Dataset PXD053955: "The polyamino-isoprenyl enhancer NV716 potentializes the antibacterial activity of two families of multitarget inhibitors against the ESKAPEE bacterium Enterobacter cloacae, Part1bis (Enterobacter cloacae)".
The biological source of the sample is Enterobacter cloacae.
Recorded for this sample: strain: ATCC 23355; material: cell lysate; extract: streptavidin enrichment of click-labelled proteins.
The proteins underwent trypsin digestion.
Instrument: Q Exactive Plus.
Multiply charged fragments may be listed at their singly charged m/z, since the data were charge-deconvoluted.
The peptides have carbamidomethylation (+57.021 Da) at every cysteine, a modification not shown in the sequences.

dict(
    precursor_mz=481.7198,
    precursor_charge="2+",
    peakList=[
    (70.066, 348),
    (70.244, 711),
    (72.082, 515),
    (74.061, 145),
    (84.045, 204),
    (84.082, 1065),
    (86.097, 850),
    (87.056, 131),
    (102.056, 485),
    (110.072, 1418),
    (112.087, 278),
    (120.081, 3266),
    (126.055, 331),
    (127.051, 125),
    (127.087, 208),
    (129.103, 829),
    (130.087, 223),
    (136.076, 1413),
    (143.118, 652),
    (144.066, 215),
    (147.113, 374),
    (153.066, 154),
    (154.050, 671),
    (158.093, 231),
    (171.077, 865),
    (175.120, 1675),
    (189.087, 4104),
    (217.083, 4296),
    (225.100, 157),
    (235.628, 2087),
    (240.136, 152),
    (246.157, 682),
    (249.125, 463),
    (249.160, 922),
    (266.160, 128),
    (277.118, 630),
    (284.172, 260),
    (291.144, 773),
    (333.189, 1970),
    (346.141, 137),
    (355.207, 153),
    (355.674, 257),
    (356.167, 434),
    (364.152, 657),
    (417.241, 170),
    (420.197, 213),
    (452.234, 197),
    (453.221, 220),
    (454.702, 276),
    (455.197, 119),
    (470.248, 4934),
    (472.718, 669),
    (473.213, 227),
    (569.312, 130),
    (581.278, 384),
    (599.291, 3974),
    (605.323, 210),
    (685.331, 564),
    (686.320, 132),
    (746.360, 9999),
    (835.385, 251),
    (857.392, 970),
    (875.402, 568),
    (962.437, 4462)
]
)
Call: SEFEHSAR (0.99)
PTMs: none
Formula: C40H59N13O15
Theoretical neutral mass: 961.4254 Da
Error: -0.3 ppm
Intensity explained: 78%
Matched peaks: 84.045 imm E-18 | 102.056 imm E | 110.072 imm H | 112.087 imm R-17 | 120.081 imm F | 158.093 y1-17 | 175.120 y1 | 189.087 a2 | 217.083 b2 | 225.100 int HS | 235.628 y4^2 | 246.157 y2 | 249.125 int EF-28 | 277.118 int EF | 291.144 y5-18^2 | 333.189 y3 | 346.141 b3-18 | 364.152 b3 | 452.234 y4-18 | 453.221 y4-17 | 470.248 y4 | 472.718 precursor-18^2 | 473.213 precursor-17^2 | 581.278 y5-18 | 599.291 y5 | 746.360 y6 | 857.392 y7-18 | 875.402 y7 | 962.437 precursor